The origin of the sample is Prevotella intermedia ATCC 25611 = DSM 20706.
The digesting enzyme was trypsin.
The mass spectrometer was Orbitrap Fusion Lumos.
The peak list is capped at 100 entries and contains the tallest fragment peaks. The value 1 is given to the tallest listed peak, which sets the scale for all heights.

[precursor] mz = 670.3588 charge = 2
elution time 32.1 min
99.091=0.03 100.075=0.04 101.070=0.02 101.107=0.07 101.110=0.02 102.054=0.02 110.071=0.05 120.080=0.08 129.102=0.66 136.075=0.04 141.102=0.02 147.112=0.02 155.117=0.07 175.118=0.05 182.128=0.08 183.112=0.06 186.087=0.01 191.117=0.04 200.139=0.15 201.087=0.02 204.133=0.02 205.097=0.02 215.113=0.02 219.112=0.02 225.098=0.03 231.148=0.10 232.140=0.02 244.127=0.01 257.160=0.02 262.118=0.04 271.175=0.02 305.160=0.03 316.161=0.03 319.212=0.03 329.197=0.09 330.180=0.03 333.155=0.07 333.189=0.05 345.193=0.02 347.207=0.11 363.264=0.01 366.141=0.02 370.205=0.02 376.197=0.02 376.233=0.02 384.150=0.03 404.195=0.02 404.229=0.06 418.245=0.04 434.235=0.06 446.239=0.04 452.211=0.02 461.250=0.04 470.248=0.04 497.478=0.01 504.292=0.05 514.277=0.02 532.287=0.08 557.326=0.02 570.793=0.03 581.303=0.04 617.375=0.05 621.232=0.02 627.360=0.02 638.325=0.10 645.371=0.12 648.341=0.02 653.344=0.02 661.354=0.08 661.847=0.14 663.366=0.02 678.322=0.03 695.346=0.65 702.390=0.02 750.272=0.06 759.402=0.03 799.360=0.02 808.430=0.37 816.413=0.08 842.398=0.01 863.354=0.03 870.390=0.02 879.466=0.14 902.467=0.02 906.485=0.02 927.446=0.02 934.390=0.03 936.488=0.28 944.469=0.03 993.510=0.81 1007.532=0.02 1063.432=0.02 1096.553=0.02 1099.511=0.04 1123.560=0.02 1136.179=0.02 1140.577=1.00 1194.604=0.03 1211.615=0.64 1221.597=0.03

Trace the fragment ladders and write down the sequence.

The neutral mass is 1338.703 Da for the 2+ precursor at m/z 670.3588.

y series from the C-terminal end, starting value H2O + H+ (19.018):
y1 175.118: +156.100 = R
y2 232.140: +57.022 = G
y3 333.189: +101.049 = T
y4 434.235: +101.046 = T
y5 581.303: +147.068 = F
y6 638.325: +57.022 = G
y7 695.346: +57.021 = G
y8 808.430: +113.084 = L/I
y9 879.466: +71.036 = A
y10 936.488: +57.022 = G
y11 993.510: +57.022 = G
y12 1140.577: +147.067 = F
y13 1211.615: +71.038 = A
Last y ion to whole peptide (MH+): 128.10 = K

b series, read from the N-terminus, beginning at a proton (1.007):
b2 200.139: +199.132 = maybe A + K; order not shown
b3 347.207: +147.068 = F
b4 404.229: +57.022 = G
b5 461.250: +57.021 = G
b6 532.287: +71.037 = A
b7 645.371: +113.084 = L/I
b8 702.390: +57.019 = G
b10 906.485: +204.095 = maybe F + G; order not shown
b11 1007.532: +101.047 = T
What remains between the final b ion and the whole peptide (MH+, less water)? 314.17 = maybe K + W; order not shown

The match is KAFGGALGGFTTGR (calculated mass 1338.704 Da). Telling L from I takes more than these masses.

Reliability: confident
Peaks accounted for: a1 (101.107), imm. F (120.080), y1 (175.118), b2-H2O (182.128), b2-NH3 (183.112), int GGA (186.087), int AF-CO (191.117), b2 (200.139), int FG (205.097), y2-NH3 (215.113), int AF (219.112), y2 (232.140), int FGG (262.118), y3-NH3 (316.161), a3 (319.212), b3-H2O (329.197), b3-NH3 (330.180), int AFGG (333.155), y3 (333.189), b3 (347.207), a4 (376.233), b4 (404.229), y4 (434.235), b5 (461.250), a6 (504.292), b6-H2O (514.277), b6 (532.287), y12^2+ (570.793), y5 (581.303), a7 (617.375), b7-H2O (627.360), y6 (638.325), b7 (645.371), p-H2O^2+ (661.354), p-NH3^2+ (661.847), y7-NH3 (678.322), y7 (695.346), b8 (702.390), y8 (808.430), y9 (879.466), b10 (906.485), y10 (936.488), y11 (993.510), b11 (1007.532), y12-NH3 (1123.560), y12 (1140.577), y13 (1211.615)